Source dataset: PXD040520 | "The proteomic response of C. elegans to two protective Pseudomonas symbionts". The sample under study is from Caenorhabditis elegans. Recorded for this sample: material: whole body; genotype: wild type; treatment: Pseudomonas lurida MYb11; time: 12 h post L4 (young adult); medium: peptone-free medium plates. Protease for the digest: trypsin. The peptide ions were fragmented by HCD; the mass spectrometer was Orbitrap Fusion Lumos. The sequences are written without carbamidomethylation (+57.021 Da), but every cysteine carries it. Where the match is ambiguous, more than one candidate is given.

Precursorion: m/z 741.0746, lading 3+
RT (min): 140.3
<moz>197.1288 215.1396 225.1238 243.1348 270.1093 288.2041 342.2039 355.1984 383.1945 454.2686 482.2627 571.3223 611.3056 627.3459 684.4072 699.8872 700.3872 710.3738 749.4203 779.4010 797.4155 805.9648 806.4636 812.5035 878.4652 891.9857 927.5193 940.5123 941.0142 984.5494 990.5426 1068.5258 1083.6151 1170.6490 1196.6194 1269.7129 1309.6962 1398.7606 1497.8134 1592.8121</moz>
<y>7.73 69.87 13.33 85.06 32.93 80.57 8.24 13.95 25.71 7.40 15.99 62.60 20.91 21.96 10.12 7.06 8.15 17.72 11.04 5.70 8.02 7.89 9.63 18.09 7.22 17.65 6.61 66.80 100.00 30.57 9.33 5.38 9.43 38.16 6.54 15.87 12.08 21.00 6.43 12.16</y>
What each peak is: 288.20 is y2 +LR, 571.32 is y5 +PAD, 684.41 is y6 +I, 812.50 is y7 +K, 984.55 is y9 +GD, 1083.62 is y10 +V, 1170.65 is y11 +S, 1269.71 is y12 +V, 1398.76 is y13 +E, 699.89 is y13²⁺, 749.42 is y14²⁺ +V, 805.96 is y15²⁺ +L, 891.99 is y17²⁺ +GD, 940.51 is y18²⁺ +P, 627.35 is y18³⁺, 243.13 is b2 +EL, 342.20 is b3 +V, 611.31 is b6 +PGD, 225.12 is b2-H2O, 215.14 is a2, 197.13 is internal VP, 270.11 is internal PGD, 383.19 is internal PGDL, 454.27 is internal DKIP, 482.26 is internal PGDLV, 700.39 is y13²⁺ M+1, 806.46 is y15²⁺ M+1, 941.01 is y18²⁺ M+1
Sequence: ELVPGDLVEVSVGDKIPADLR
ID confidence: very high
Could also be: none
PTMs: none
Elemental formula: C98H165N25O33
Calculated monoisotopic mass: 2220.2002 Da
Precursor mass error: +0.8 ppm
Matched intensity: 88%
Cleavages seen: 14 of 20
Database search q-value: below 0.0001
Protein: Calcium-transporting ATPase (sca-1, G5EEK8)
Organism: Caenorhabditis elegans
Order not shown by the fragments: E1-L2, G5-D6, G13-D14, P17-D19, L20-R21